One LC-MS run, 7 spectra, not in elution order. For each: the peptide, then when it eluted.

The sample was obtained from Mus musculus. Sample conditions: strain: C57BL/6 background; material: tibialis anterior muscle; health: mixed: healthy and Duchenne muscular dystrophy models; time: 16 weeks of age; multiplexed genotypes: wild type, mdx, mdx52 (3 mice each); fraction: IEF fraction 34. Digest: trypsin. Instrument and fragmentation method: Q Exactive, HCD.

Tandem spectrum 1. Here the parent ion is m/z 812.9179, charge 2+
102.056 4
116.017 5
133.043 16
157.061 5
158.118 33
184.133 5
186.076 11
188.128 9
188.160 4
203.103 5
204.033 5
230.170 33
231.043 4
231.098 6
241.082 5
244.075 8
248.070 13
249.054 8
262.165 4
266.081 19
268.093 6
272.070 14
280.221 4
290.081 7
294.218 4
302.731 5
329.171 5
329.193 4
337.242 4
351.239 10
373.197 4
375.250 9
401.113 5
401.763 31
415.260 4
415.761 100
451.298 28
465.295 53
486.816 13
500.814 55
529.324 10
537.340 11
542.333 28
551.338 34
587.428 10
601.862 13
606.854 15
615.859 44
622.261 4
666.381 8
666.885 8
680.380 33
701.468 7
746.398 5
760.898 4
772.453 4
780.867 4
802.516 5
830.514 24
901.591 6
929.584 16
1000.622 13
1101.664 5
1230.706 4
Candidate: [+229.1629]-K[+229.1629]NEVATEEC[+57.0215]S
Match probability: 99%
Runners-up: none in contention
Peaks accounted for: 102.056 = immonium E | 133.043 = immonium C(cam) | 230.170 = cleaved tag | 248.070 = y2-H2O | 266.081 = y2 | 500.814 = b5^2+ | 542.333 = b6-H2O^2+ | 551.338 = b6^2+ | 587.428 = b1 | 606.854 = b7-H2O^2+ | 615.859 = b7^2+ | 680.380 = b8^2+ | 701.468 = b2 | 802.516 = a3 | 830.514 = b3 | 901.591 = a4 | 929.584 = b4 | 1000.622 = b5 | 1101.664 = b6 | 1230.706 = b7
tR = 22.9 min

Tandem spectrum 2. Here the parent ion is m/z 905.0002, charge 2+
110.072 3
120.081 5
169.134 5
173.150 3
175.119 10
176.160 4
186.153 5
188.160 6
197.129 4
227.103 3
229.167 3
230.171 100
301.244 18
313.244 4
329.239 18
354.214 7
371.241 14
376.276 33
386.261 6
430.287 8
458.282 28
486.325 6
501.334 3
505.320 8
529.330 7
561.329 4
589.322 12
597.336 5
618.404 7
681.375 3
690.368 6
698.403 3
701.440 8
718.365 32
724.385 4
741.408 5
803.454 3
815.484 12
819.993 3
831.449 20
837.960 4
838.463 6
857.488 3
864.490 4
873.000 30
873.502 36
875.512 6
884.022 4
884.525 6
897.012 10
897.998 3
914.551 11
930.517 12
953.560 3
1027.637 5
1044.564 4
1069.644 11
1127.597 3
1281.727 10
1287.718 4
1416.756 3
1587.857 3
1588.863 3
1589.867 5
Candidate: [+229.1629]-VEMEIVNM[+15.9949]LEK[+229.1629]
Match probability: 99%
Runners-up: none in contention
Peaks accounted for: 230.171 = cleaved tag | 301.244 = a1 | 329.239 = b1 | 376.276 = y1 | 430.287 = a2 | 458.282 = b2 | 505.320 = y2 | 561.329 = a3 | 589.322 = b3 | 618.404 = y3 | 690.368 = a4 | 701.440 = y4-CH4SO | 718.365 = b4 | 803.454 = a5 | 815.484 = y5-CH4SO | 831.449 = b5 | 873.000 = parent-CH4SO^2+ | 873.502 = parent-CH4SO^2+ isotope | 914.551 = y6-CH4SO | 930.517 = b6 | 1027.637 = y7-CH4SO | 1044.564 = b7 | 1127.597 = b8-CH4SO | 1287.718 = y9-CH4SO | 1416.756 = y10-CH4SO
tR = 54.8 min

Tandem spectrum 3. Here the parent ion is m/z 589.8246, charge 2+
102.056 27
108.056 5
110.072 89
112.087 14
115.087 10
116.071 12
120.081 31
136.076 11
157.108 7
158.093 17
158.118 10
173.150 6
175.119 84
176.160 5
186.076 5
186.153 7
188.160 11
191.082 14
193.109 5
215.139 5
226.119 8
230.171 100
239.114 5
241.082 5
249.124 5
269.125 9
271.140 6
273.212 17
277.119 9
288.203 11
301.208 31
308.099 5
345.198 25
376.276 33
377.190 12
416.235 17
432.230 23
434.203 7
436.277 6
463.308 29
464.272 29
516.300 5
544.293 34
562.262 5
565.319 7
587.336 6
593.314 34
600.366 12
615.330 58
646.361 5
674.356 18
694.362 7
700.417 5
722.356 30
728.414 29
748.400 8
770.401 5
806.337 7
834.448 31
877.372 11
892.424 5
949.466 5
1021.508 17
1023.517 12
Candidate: [+229.1629]-DAQAIFER
Match probability: 99%
Runners-up: none in contention
Peaks accounted for: 102.056 = immonium E | 112.087 = immonium R-NH3 | 120.081 = immonium F | 157.108 = y1-H2O | 158.093 = y1-NH3 | 175.119 = y1 | 230.171 = cleaved tag | 271.140 = int. AQA | 345.198 = b1 | 416.235 = b2 | 434.203 = y3-NH3 | 516.300 = a3 | 544.293 = b3 | 587.336 = a4 | 615.330 = b4 | 700.417 = a5 | 728.414 = b5 | 834.448 = y7
tR = 37.9 min

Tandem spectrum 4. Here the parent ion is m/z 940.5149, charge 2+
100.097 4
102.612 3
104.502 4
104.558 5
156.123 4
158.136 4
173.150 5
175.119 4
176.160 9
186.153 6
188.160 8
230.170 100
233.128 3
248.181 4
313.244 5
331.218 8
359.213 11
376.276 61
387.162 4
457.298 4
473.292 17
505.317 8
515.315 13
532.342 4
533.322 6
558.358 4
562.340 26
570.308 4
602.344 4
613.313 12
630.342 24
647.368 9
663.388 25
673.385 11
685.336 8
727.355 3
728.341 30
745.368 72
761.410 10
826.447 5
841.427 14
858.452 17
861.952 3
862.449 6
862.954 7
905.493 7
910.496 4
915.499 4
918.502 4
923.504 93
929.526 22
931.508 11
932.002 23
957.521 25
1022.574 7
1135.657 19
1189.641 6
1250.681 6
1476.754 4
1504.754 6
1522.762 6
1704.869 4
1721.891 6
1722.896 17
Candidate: [+229.1629]-ERDDLVPYTGEK[+229.1629]
Match probability: 99%
Runners-up: none in contention
Peaks accounted for: 230.170 = cleaved tag | 331.218 = a1 | 359.213 = b1 | 376.276 = y1 | 387.162 = int. RDD | 505.317 = y2 | 515.315 = b2 | 562.340 = y3 | 602.344 = a3 | 613.313 = b3-NH3 | 630.342 = b3 | 663.388 = y4 | 727.355 = b4-H2O | 728.341 = b4-NH3 | 745.368 = b4 | 761.410 = y11^2+ | 826.447 = y5 | 841.427 = b5-NH3 | 858.452 = b5 | 905.493 = y6-H2O | 923.504 = y6 | 929.526 = a6 | 931.508 = parent-H2O^2+ | 932.002 = parent-NH3^2+ | 957.521 = b6 | 1022.574 = y7 | 1135.657 = y8 | 1250.681 = y9 | 1476.754 = a11 | 1504.754 = b11
tR = 36.1 min

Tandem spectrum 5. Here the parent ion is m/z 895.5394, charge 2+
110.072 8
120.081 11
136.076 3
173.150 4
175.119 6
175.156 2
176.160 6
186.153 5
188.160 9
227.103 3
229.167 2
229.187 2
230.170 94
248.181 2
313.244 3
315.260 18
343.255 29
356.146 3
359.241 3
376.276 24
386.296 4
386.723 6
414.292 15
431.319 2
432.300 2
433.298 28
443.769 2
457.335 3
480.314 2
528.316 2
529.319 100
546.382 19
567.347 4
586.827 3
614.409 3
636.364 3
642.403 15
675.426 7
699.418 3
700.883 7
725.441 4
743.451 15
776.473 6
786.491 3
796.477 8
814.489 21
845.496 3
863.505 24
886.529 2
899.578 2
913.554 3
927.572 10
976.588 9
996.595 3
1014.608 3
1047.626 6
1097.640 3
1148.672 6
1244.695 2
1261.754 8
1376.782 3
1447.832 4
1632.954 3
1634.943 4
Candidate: [+229.1629]-LADITAISTELGK[+229.1629]
Match probability: 99%
Runners-up: none in contention
Peaks accounted for: 230.170 = cleaved tag | 315.260 = a1 | 343.255 = b1 | 376.276 = y1 | 386.296 = a2 | 414.292 = b2 | 433.298 = y2 | 529.319 = b3 | 546.382 = y3 | 614.409 = a4 | 642.403 = b4 | 675.426 = y4 | 725.441 = b5-H2O | 743.451 = b5 | 776.473 = y5 | 786.491 = a6 | 796.477 = b6-H2O | 814.489 = b6 | 845.496 = y6-H2O | 863.505 = y6 | 886.529 = parent-H2O^2+ | 899.578 = a7 | 927.572 = b7 | 976.588 = y7 | 996.595 = b8-H2O | 1014.608 = b8 | 1047.626 = y8 | 1097.640 = b9-H2O | 1148.672 = y9 | 1244.695 = b10 | 1261.754 = y10 | 1376.782 = y11 | 1447.832 = y12
tR = 57.7 min

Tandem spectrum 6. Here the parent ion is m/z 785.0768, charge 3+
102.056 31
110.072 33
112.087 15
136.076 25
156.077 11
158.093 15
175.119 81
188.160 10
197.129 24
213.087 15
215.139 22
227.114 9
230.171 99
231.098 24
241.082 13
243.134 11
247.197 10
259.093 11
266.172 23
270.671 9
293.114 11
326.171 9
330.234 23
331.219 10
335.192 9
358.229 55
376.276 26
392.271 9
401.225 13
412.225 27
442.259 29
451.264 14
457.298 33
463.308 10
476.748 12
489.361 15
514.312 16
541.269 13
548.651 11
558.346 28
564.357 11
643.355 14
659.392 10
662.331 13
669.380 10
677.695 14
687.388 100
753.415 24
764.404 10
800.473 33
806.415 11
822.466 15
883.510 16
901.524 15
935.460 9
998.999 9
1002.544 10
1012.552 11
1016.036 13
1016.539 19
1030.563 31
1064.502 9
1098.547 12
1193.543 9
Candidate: [+229.1629]-QVTEITEIEEEYEISRR
Match probability: 99%
Runners-up: none in contention
Peaks accounted for: 102.056 = immonium E | 112.087 = immonium R-NH3 | 136.076 = immonium Y | 158.093 = y1-NH3 | 175.119 = y1 | 197.129 = int. IT-H2O | 213.087 = int. TE-H2O | 215.139 = int. IT | 230.171 = cleaved tag | 231.098 = int. TE | 241.082 = int. EE-H2O | 243.134 = int. EI | 259.093 = int. EE | 266.172 = y4^2+ | 293.114 = int. EY | 330.234 = a1 | 331.219 = y2 | 358.229 = b1 | 401.225 = y3-NH3 | 412.225 = y6^2+ | 457.298 = b2 | 476.748 = y7^2+ | 514.312 = y4-NH3 | 541.269 = y8^2+ | 558.346 = b3 | 643.355 = y5-NH3 | 659.392 = a4 | 662.331 = y10^2+ | 669.380 = b4-H2O | 687.388 = b4 | 800.473 = b5 | 806.415 = y6-NH3 | 883.510 = b6-H2O | 901.524 = b6 | 935.460 = y7-NH3 | 1012.552 = b7-H2O | 1030.563 = b7 | 1064.502 = y8-NH3 | 1193.543 = y9-NH3
tR = 49.2 min

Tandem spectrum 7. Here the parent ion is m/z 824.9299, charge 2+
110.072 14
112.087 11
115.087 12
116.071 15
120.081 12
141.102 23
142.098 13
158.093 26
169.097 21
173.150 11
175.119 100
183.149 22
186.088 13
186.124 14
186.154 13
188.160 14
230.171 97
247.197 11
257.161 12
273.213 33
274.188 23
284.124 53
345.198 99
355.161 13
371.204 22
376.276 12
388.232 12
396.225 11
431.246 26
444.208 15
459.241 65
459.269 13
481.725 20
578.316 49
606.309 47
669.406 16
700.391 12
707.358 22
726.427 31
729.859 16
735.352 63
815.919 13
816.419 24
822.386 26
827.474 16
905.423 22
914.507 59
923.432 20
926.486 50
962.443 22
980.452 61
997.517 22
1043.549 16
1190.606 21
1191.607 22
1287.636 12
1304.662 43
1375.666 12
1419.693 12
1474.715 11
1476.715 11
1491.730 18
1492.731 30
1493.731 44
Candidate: [+229.1629]-DNFESTGPLANVR
Match probability: 99%
Runners-up: none in contention
Peaks accounted for: 112.087 = immonium R-NH3 | 120.081 = immonium F | 158.093 = y1-NH3 | 175.119 = y1 | 186.088 = int. AN | 230.171 = cleaved tag | 257.161 = y2-NH3 | 274.188 = y2 | 345.198 = b1 | 371.204 = y3-NH3 | 388.232 = y3 | 396.225 = int. PLAN | 431.246 = a2 | 459.241 = b2 | 459.269 = y4 | 578.316 = a3 | 606.309 = b3 | 669.406 = y6 | 707.358 = a4 | 726.427 = y7 | 735.352 = b4 | 815.919 = parent-H2O^2+ | 816.419 = parent-NH3^2+ | 822.386 = b5 | 827.474 = y8 | 905.423 = b6-H2O | 914.507 = y9 | 923.432 = b6 | 962.443 = b7-H2O | 980.452 = b7 | 1043.549 = y10 | 1287.636 = y12-NH3 | 1304.662 = y12 | 1375.666 = b11
tR = 42.6 min